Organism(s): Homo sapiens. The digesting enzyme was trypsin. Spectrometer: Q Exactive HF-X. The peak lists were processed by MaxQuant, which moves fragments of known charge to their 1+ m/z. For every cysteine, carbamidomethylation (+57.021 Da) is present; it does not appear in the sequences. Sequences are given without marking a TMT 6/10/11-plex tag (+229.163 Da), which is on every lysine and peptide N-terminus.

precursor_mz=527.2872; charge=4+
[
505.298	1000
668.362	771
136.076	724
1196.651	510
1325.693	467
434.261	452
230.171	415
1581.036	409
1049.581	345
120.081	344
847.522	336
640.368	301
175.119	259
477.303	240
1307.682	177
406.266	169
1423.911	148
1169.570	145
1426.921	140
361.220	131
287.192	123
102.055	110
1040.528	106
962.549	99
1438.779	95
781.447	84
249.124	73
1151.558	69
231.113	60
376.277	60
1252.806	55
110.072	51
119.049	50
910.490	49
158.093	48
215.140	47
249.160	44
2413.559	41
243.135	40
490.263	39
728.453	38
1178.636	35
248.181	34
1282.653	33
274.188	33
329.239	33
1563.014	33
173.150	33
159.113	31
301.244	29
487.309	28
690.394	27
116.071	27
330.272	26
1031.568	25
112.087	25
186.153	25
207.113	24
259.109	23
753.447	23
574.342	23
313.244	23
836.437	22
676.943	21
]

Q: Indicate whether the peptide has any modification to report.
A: No, there is none to report.

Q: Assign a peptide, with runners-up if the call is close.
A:
1. GFAYIEFSDKESVR, probability 0.99

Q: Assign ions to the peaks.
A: 102.055 [imm(E)], 112.087 [imm(R-NH3)], 120.081 [imm(F)], 136.076 [imm(Y)], 158.093 [y1-NH3], 175.119 [y1], 215.140 [internal IE-CO], 230.171 [whole tag], 243.135 [internal IE], 274.188 [y2], 287.192 [b1], 361.220 [y3], 406.266 [a2], 434.261 [b2], 477.303 [a3], 487.309 [internal KE], 490.263 [y4], 505.298 [b3], 574.342 [internal KES], 640.368 [a4], 668.362 [b4], 753.447 [a5], 781.447 [b5], 847.522 [y5], 910.490 [b6], 962.549 [y6], 1031.568 [y7-H2O], 1049.581 [y7], 1178.636 [y8-H2O], 1196.651 [y8], 1307.682 [y9-H2O], 1325.693 [y9], 1438.779 [y10]

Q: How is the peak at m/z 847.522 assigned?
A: Identity of m/z 847.522: y5 - the last 5 residues (KESVR), charge 1+.